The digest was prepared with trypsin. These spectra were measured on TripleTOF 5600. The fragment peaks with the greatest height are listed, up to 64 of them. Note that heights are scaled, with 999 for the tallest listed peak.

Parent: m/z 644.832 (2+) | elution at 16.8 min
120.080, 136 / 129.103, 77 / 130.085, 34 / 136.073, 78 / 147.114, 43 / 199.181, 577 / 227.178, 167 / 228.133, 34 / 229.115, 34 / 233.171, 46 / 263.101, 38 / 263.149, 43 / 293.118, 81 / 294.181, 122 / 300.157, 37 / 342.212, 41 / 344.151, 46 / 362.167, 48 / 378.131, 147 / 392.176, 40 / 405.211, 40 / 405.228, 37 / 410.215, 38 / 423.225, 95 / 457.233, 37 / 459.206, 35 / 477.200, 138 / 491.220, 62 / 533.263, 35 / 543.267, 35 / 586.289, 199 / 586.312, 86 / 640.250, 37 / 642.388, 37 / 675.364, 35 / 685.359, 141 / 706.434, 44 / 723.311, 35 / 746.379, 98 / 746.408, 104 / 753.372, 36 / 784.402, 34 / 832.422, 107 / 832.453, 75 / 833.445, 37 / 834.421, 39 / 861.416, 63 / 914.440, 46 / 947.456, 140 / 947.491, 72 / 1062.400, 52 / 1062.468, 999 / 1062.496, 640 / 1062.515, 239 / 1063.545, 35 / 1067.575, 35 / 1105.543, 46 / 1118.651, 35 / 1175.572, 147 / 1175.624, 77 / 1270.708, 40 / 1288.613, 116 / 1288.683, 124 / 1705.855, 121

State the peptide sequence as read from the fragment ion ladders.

The precursor's neutral mass is 1287.649 Da, given m/z 644.832 and charge 2+.

Reading from the C-terminal end, the y series starts at water plus a proton (19.018):
y1 147.114: +128.096 = K
y2 294.181: +147.067 = F
y3 423.225: +129.044 = E
y4 586.289: +163.064 = Y
y5 685.359: +99.070 = V
y6 832.422: +147.063 = F
y7 947.456: +115.034 = D
y8 1062.468: +115.012 = D
y9 1175.572: +113.104 = L/I
Step from the final y ion to the whole peptide (MH+): 113.08 = L/I

For the b series, read from the N-terminus and start from a proton (1.007):
b2 227.178: +226.171 = maybe L/I + L/I
b4 457.233: +230.055 = maybe D + D

The matched peptide reads LIDDFVYEFK and has a calculated mass of 1287.639 Da. The ladders do not distinguish L from I.

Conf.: confident, 99%
Ions assigned:
mz,ion
120.080,imm(F)
129.103,y1-18
130.085,y1-17
136.073,imm(Y)
147.114,y1
199.181,a2
227.178,b2
294.181,y2
378.131,int DDF
405.211,y3-18
423.225,y3
457.233,b4
477.200,int DDFV
491.220,int IDDF
586.289,y4
685.359,y5
832.422,y6
947.456,y7
1062.468,y8
1175.572,y9